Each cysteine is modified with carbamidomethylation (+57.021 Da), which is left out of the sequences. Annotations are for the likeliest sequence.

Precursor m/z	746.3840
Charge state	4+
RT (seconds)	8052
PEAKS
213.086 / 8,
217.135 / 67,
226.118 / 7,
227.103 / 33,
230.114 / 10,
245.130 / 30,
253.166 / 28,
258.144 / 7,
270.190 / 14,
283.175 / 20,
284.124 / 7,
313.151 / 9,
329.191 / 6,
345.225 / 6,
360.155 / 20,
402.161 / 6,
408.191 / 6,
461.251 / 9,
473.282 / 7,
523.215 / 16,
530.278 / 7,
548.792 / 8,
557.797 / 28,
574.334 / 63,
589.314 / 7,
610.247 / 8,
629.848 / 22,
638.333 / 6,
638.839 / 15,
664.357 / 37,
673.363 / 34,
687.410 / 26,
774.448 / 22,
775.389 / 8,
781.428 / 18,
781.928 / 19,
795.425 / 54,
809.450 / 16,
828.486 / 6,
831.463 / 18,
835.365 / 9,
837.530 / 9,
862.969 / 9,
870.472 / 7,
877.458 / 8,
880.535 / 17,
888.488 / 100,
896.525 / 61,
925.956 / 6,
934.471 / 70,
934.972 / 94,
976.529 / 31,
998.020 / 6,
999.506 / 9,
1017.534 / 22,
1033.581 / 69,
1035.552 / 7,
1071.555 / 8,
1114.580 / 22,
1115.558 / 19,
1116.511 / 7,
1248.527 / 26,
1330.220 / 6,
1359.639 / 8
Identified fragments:
345.23: y3 +VAR
473.28: y4 +Q
574.33: y5 +T
687.41: y6 +I
774.45: y7 +S
831.46: y8 +G
888.49: y9 +G
1017.53: y10 +E
1114.58: y11 +P
557.80: y11 2+
270.19: b2 +IR
896.53: b8
1033.58: b9 +H
629.85: b11 2+ +PQ
673.36: b12 2+ +S
795.43: b14 2+ +PF
934.47: b16 2+ +YD
870.47: y9-H2O
548.79: y11-H2O 2+
253.17: b2-NH3
664.36: b12-H2O 2+
925.96: b16-NH3 2+
213.09: int DP
217.14: int PF-CO
226.12: int PQ
227.10: int PE
230.11: int TQ
245.13: int PF
258.14: int GSI
284.12: int PEG
313.15: int PQS
408.19: int PFY
523.22: int PFYD
934.97: b16 2+ isotope
Assignment: IRPLTSLDHPQSPFYDPEGGSITQVAR with an M+1 precursor - highly likely, 90%
Modified residues: none | Chemical formula: C132H205N37O42 | Intensity explained: 74% | Bonds covered: 15 of 26 | Protein match: Spondin-1 (SPON1, Q9HCB6) | Location: 376-402 | Organism: Homo sapiens | Neutral mass: 2981.507 Da (M+1 peak)

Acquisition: The sample was obtained from Homo sapiens. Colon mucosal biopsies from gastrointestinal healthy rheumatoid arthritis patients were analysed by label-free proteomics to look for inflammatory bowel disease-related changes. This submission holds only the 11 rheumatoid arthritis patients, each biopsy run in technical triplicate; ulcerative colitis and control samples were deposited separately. The protein sample was treated with trypsin for digestion. The experiment used HCD for fragmentation.